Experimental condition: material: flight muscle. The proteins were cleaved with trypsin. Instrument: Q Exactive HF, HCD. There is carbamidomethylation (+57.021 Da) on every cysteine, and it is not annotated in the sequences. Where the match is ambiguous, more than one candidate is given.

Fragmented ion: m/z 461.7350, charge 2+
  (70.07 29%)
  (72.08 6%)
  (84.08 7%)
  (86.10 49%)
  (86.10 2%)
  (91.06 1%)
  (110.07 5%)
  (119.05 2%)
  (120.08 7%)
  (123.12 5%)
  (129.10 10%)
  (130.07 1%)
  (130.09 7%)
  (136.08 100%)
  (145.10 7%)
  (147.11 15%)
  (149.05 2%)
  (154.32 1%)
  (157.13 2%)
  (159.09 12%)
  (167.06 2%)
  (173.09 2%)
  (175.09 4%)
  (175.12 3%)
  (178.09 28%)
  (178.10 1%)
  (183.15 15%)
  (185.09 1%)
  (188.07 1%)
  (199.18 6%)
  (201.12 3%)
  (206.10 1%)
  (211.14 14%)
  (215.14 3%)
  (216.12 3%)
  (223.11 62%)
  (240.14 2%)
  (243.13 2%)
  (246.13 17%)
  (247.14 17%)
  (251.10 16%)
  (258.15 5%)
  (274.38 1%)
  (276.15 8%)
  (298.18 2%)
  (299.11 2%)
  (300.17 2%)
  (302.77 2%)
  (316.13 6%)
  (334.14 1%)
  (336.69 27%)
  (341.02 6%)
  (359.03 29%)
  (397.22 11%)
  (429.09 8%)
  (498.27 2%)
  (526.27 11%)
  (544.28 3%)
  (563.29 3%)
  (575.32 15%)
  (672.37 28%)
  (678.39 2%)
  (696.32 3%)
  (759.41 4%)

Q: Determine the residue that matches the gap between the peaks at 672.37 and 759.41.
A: Gap 87.04: serine (S), residue mass 87.03.

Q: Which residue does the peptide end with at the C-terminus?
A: Lysine (K)

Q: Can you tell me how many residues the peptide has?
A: 7 residues in total.

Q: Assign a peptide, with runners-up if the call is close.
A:
  YSPLWEK (confidence 0.90)

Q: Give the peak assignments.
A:
y1: 147.11
y2: 276.15
y4: 575.32
y5: 672.37
y5²⁺: 336.69
y6: 759.41
b2: 251.10
y1-H2O: 129.10
y1-NH3: 130.09
y2-H2O: 258.15
a2: 223.11
int(PL-CO): 183.15
int(SP): 185.09
int(PL): 211.14
int(SPL): 298.18
int(LW): 300.17
int(WE): 316.13
int(PLW): 397.22
int(PLWE): 526.27
imm P: 70.07
imm K-NH3: 84.08
imm L/I: 86.10
imm Y: 136.08
imm W: 159.09

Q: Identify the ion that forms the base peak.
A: The signal at m/z 136.08 is annotated imm Y: the immonium ion of tyrosine.

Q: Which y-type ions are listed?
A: y1, y2, y4, y5 and y6.

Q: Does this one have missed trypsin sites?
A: Missed cleavages: none.

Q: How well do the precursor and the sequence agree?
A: The m/z should be 461.7371 in theory, so the error is -4.5 ppm.